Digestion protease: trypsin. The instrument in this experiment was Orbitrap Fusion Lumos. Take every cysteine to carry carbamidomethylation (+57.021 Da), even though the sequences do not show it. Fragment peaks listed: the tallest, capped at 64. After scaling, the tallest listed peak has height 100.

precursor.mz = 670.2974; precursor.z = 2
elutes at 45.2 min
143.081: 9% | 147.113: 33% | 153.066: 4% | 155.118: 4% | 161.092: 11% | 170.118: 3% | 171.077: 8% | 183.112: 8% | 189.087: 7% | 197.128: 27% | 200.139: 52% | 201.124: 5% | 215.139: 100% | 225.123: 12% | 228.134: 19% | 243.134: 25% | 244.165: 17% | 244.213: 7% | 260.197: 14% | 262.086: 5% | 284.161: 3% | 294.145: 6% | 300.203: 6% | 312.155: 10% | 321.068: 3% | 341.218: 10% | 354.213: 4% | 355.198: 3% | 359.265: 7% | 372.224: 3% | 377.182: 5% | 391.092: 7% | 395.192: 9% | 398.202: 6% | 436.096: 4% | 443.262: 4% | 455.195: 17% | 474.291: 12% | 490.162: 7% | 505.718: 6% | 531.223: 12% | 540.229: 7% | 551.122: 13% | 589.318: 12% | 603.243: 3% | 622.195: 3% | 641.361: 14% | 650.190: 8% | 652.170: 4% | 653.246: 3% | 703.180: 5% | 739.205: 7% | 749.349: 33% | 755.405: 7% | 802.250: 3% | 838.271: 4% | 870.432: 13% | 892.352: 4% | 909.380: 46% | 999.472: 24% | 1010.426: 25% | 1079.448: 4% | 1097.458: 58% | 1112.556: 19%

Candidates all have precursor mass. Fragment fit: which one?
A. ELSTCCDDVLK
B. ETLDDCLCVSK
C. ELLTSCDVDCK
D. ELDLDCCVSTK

Pick A, ELSTCCDDVLK. Looking at matched b and y ions, we get 12 for A, 1 for B, 3 for C and 3 for D.

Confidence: firm, 99%
Matched peaks:
y1+	147.113
y2+	260.197
y3+	359.265
y4+	474.291
y5+	589.318
y6+	749.349
y7+	909.380
y7++	455.195
y8+	1010.426
y8++	505.718
y9+	1097.458
b2+	243.134
y7-NH3+	892.352
y9-H2O+	1079.448
y9-H2O++	540.229
b2-H2O+	225.123
b3-H2O+	312.155
a2+	215.139
internal-ST-CO	161.092
internal-ST-H2O	171.077
internal-LS-H2O	183.112
internal-ST	189.087
internal-LS	201.124
internal-TC	262.086
internal-CC	321.068
internal-CDD	391.092
internal-CCD	436.096
internal-CDDV	490.162
internal-CCDD	551.122
Probable second peptide in the scan: NLLEDNPTAQPK/2 at m/z 670.35, with b2+ 228.134, y2+ 244.165, b3+ 341.218, y3+ 372.224, y4+ 443.262, y6+ 641.361, y7+ 755.405, y8+ 870.432, y9+ 999.472, y10+ 1112.556